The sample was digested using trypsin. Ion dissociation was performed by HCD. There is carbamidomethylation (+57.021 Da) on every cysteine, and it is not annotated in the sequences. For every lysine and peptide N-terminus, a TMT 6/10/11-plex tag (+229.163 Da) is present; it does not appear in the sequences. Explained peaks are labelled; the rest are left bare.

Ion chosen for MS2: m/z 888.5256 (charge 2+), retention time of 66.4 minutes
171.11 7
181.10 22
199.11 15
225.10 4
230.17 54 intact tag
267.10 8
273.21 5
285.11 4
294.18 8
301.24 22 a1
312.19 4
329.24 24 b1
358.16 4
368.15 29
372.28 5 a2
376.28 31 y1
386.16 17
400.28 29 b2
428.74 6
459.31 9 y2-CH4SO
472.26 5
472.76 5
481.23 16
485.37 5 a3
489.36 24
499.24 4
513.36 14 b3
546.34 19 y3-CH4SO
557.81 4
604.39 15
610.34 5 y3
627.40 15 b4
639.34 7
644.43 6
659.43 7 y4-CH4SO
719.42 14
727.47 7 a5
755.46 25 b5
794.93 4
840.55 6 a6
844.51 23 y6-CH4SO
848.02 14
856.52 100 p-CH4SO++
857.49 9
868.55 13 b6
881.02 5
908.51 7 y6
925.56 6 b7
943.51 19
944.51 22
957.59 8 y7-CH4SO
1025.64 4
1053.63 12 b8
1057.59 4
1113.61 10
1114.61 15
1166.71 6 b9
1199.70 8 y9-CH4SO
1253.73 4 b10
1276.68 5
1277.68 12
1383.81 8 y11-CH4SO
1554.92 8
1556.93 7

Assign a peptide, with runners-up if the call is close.
VALNQIGQISM[Oxidation]K
Certainty: very strong, 99%

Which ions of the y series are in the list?
y1, y3 and y6.

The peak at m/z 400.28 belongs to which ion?
What appears at m/z 400.28 is b2, namely the first 2 residues (VA), charge 1+.

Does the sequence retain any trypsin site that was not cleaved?
None present.

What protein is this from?
Ribosome-recycling factor, mitochondrial (Mrrf, Q9D6S7, Mus musculus), residues 128 to 139.